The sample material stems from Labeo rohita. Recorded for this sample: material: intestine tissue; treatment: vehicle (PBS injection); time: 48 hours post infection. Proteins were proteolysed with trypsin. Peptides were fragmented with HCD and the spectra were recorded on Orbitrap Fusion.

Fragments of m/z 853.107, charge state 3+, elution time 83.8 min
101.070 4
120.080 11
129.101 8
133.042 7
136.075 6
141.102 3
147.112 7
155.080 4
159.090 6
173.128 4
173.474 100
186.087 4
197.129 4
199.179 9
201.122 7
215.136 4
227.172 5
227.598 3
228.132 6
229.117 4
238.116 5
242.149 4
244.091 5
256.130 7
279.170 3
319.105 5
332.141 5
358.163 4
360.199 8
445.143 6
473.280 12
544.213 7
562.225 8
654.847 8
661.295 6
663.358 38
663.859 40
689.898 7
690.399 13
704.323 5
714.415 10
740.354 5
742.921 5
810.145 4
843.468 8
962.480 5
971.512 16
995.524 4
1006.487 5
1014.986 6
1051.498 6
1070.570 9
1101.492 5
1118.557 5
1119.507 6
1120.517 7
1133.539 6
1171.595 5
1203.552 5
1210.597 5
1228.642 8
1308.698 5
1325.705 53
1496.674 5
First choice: SAC[Carbamidomethyl]SGVVSSVQGLPGTVQEQLLNAR
Match confidence: 90%
Explained intensity: 48% | Cleavages seen: 12 of 24 | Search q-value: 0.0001
Fragment annotation: 1325.705: y12+, 663.859: y12++ isotope, 663.358: y12++, 971.512: y8+, 473.280: y4+, 714.415: y6+, 1070.570: y9+, 843.468: y7+, 1228.642: y11+, 360.199: y3+, 654.847: y12-NH3++, 562.225: b6+, 256.130: PGT internal, 133.042: imm(C(cam)), 544.213: b6-H2O+, 1120.517: b12+ isotope, 445.143: b5-H2O+, 661.295: b7+, 1119.507: b12+, 319.105: b3+, 1308.698: y12-NH3+, 1101.492: b12-H2O+, 238.116: PGT-H2O internal, 101.070: imm(Q)